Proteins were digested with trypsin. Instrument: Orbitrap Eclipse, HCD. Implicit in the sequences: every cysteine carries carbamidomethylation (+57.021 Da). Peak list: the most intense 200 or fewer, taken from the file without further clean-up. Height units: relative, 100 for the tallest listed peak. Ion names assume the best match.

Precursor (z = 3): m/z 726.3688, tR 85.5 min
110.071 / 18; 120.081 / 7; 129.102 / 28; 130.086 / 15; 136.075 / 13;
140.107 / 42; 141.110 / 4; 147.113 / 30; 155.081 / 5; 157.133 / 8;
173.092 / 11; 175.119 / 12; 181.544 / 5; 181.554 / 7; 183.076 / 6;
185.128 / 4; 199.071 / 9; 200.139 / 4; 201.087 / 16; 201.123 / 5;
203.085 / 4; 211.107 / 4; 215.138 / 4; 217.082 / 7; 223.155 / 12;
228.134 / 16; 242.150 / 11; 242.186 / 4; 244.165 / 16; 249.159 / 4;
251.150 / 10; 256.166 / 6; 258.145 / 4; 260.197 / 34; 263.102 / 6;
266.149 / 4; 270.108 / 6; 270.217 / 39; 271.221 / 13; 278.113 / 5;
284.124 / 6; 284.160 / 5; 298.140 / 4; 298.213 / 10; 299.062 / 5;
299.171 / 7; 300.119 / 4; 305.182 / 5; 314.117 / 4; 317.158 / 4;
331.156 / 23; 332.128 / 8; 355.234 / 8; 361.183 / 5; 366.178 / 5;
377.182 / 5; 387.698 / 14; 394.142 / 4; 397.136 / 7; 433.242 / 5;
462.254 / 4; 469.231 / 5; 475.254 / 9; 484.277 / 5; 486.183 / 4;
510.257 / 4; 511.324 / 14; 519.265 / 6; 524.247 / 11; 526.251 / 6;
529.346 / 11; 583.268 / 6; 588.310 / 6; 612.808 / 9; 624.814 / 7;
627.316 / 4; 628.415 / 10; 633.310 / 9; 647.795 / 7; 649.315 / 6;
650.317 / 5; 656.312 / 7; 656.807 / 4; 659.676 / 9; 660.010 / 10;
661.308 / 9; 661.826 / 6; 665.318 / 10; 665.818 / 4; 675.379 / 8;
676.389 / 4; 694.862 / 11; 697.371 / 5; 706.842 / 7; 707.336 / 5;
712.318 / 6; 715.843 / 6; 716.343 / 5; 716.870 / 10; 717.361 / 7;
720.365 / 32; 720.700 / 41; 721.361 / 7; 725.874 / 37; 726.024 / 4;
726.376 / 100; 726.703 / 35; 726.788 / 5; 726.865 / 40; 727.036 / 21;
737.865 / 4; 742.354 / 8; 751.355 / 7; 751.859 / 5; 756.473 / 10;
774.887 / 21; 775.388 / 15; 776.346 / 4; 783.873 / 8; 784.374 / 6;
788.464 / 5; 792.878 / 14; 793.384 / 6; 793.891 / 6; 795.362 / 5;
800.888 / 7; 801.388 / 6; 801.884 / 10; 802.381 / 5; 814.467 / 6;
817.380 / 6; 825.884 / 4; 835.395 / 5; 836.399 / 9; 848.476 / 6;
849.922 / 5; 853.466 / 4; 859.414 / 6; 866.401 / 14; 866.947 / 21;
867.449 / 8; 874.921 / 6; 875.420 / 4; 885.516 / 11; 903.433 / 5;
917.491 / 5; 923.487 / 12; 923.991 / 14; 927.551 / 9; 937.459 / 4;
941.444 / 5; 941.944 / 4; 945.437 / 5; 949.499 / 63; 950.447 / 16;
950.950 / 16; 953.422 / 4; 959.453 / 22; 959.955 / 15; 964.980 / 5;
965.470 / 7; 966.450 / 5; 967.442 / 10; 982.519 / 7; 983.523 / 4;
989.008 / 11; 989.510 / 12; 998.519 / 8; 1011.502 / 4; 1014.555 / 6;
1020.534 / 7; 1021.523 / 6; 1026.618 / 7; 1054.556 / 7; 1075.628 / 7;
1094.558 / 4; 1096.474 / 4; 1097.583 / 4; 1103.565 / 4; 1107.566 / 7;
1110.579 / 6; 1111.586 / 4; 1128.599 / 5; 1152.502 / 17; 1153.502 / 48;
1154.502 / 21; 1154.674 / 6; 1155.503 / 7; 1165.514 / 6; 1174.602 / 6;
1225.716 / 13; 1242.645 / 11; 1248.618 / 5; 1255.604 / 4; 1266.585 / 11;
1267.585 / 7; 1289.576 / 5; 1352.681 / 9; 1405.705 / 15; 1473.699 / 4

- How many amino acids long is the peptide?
  18 residues long.

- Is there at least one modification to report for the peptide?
  Yes. Modification entry: propionylation on K5.

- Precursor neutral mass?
  Applying (m/z − 1.00728) × 3 yields 2176.085 Da.

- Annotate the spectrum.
  147.113 y(1); 260.197 y(2); 462.254 y(4); 848.476 y(8); 1255.604 y(11); 774.887 y(13)^2; 866.947 y(14)^2; 923.487 y(15)^2; 989.008 y(16)^2; 659.676 y(16)^3; 201.087 b(2); 332.128 b(3); 519.265 b(8)^2; 665.318 b(10)^2; 715.843 b(11)^2; 751.355 b(12)^2; 801.884 b(13)^2; 959.453 b(16)^2; 129.102 y(1)-18; 130.086 y(1)-17; 242.186 y(2)-18; 183.076 b(2)-18; 314.117 b(3)-18; 510.257 b(8)-18^2; 656.312 b(10)-18^2; 706.842 b(11)-18^2; 742.354 b(12)-18^2; 792.878 b(13)-18^2; 950.447 b(16)-18^2; 173.092 a(2); 720.365 p-18^3; 110.071 imm H; 136.075 imm Y; 660.010 y(16)^3 iso1; 665.818 b(10)^2 iso1; 716.343 b(11)^2 iso1; 720.700 p-18^3 iso1; 751.859 b(12)^2 iso1; 775.388 y(13)^2 iso1; 793.384 b(13)-18^2 iso1; 793.891 b(13)-18^2 iso2; 802.381 b(13)^2 iso1; 867.449 y(14)^2 iso1; 923.991 y(15)^2 iso1; 950.950 b(16)-18^2 iso1; 959.955 b(16)^2 iso1; 989.510 y(16)^2 iso1

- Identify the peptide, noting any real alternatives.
  1. EAMLK[+56.0262]HRDYETATLSDIK 0.85
2. other 0.15